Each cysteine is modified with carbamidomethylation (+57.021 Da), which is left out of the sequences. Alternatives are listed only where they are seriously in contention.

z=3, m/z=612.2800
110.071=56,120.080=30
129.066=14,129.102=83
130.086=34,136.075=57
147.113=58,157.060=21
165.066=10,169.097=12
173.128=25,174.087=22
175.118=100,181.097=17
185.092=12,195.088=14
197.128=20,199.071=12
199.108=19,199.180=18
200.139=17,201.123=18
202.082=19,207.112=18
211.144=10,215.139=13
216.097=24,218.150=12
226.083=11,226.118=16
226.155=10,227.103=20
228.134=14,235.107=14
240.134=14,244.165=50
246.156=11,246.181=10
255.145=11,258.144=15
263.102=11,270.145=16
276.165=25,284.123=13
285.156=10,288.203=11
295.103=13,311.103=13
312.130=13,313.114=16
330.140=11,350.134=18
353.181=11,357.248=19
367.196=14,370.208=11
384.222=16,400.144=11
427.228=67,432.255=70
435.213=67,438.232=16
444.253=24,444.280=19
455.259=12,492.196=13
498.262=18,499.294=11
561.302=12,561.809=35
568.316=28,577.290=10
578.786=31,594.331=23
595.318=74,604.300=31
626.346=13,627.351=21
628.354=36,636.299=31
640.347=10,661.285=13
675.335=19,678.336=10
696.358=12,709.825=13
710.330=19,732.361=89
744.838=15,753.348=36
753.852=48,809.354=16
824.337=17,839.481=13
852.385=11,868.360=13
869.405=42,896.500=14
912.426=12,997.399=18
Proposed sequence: NSQSFDSSLHGAGN(+0.98)GISR
How sure: confident, 99%
Modified residues: deamidation on N14 | Elemental formula: C74H115N25O30 | Calculated mass: 1833.8242 Da | Bonds covered: 11 of 17 | Taxon: Homo sapiens
Peak identities:
175.118: y1
432.255: y4
604.300: y6
675.335: y7
732.361: y8
435.213: y9^2+
578.786: y12^2+
636.299: y13^2+
709.825: y14^2+
753.348: y15^2+
202.082: b2
330.140: b3
852.385: y9-NH3
744.838: y15-NH3^2+
312.130: b3-H2O
313.114: b3-NH3
400.144: b4-NH3
174.087: a2
240.134: int GIS-H2O
258.144: int GIS
350.134: int SFD
110.071: immonium H
120.080: immonium F
710.330: y14^2+ isotope
753.852: y15^2+ isotope

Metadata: Source species: Homo sapiens. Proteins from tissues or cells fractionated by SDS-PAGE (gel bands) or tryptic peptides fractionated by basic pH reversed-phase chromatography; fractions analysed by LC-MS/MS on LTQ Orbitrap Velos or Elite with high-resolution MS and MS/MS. Experimental condition: clinical group: histologically normal; time: adult; material: CD8+ T cells; extract: basic reversed-phase peptide fractionation; method: basic reversed-phase fractionation, LTQ Orbitrap Elite; fraction: 25. The sample was digested using trypsin. Fragmentation = HCD.